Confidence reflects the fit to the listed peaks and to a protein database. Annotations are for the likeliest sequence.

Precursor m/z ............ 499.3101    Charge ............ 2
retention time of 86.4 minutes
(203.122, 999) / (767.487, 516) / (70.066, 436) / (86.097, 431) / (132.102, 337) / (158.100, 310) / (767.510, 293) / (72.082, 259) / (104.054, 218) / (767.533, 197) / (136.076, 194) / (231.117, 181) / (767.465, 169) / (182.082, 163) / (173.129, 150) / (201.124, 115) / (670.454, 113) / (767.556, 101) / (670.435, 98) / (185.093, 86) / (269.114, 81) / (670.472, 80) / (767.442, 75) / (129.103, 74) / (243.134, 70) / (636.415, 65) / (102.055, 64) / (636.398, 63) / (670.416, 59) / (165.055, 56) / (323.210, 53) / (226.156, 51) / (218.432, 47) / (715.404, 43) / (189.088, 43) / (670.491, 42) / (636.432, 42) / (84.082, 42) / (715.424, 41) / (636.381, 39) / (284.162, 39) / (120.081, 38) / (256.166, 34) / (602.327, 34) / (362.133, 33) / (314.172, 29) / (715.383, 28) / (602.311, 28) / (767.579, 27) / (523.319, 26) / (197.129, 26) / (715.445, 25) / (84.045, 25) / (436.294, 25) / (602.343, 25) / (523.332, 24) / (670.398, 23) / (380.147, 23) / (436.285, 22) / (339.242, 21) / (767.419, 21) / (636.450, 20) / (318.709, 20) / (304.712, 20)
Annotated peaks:
- y1 +L, 132.102
- y6, 670.454
- y7 +P, 767.510
- b2 +MV, 231.117
- a2, 203.122
- int. IS-CO, 173.129
- int. VP, 197.129
- int. IS, 201.124
- int. PK, 226.156
- int. PPK, 323.210
- int. PKI, 339.242
- int. PPKI, 436.294
- imm(P), 70.066
- imm(V), 72.082
- imm(K-NH3), 84.082
- imm(L/I), 86.097
- imm(M), 104.054
Top candidate: MVPPKISLL, 0.60
Neutral mass: 996.606 Da

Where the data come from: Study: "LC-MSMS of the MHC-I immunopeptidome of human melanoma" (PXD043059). Sampled organism(s): Homo sapiens. Sample details: extract: MHC class I immunoprecipitated peptides. The experiment did not involve protease digestion of the sample. The experiment used orbitrap as its mass spectrometer.